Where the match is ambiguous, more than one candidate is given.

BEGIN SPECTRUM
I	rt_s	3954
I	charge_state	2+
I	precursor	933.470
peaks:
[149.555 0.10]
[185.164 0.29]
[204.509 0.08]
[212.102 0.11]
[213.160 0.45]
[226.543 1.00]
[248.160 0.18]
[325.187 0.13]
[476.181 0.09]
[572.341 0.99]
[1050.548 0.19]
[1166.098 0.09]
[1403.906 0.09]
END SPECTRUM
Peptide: VIMSQEQSDYIPNLTK
Estimated confidence: 0.90
PTMs: none
Formula: C81H132N20O28S
Theoretical neutral mass: 1864.9241 Da
Intensity explained: 64%
Backbone bonds with an ion: 4 of 15
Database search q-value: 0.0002
Species: Fervidobacterium gondwanense
Measured neutral mass: 1864.925 Da
Order not fixed by the main ion series: V1-I2, M3-Q7, S8-I11, P12-L14, T15-K16
Matched peaks:
185.164	a2
212.102	PN internal
213.160	b2
248.160	y2
325.187	IPN internal
476.181	MSQE internal
572.341	y5
1050.548	y9

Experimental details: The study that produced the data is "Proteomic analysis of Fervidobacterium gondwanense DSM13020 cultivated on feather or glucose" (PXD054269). Organism of origin: Fervidobacterium gondwanense DSM 13020. Proteins extracted by bead-beating, short SDS-PAGE migration, single band excised, cysteine alkylation, trypsin digestion; peptides analysed on Orbitrap Exploris 480 in data-dependent mode; spectral counting quantification. Recorded for this sample: strain: DSM 13020; genome: CP126501. The peptides result from digestion with trypsin. Which instrument? Orbitrap Exploris 480.